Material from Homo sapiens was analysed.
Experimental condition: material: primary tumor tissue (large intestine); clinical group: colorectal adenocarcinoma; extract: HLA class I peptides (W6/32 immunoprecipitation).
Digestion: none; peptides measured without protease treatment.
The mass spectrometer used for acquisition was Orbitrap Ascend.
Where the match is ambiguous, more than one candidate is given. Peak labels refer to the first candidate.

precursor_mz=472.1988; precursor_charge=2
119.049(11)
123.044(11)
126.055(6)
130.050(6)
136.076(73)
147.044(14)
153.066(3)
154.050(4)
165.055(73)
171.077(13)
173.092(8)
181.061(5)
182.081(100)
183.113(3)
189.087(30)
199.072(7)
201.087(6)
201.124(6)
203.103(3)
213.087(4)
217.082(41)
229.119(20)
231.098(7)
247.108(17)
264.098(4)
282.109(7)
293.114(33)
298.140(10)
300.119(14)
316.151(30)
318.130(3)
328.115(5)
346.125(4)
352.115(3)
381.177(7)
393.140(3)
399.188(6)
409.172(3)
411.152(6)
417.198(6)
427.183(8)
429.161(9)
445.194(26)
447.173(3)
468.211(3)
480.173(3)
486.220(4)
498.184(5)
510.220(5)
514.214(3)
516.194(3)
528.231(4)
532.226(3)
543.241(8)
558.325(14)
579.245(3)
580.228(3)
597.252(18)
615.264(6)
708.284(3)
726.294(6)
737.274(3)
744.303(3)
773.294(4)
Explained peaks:
mz,ion
182.081,y1+
136.076,Y immonium
217.082,b2+
293.114,y2-H2O+
189.087,a2+
316.151,b3+
445.194,b4+
229.119,int EV
300.119,int EST-H2O
298.140,b3-H2O+
427.183,b4-H2O+
199.072,b2-H2O+
231.098,int TE
201.124,int EV-CO
417.198,a4+
615.264,b6-H2O+
213.087,int TE-H2O
514.214,b5-H2O+
318.130,int EST
447.173,int ESTE
203.103,int TE-CO
744.303,b7-H2O+
532.226,b5+
Suggested sequence: SEVESTEY (confidence 0.99)
PTMs: none
Precursor error: +1.3 ppm
Explained intensity: 58%
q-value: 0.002
Neutral mass: 942.383 Da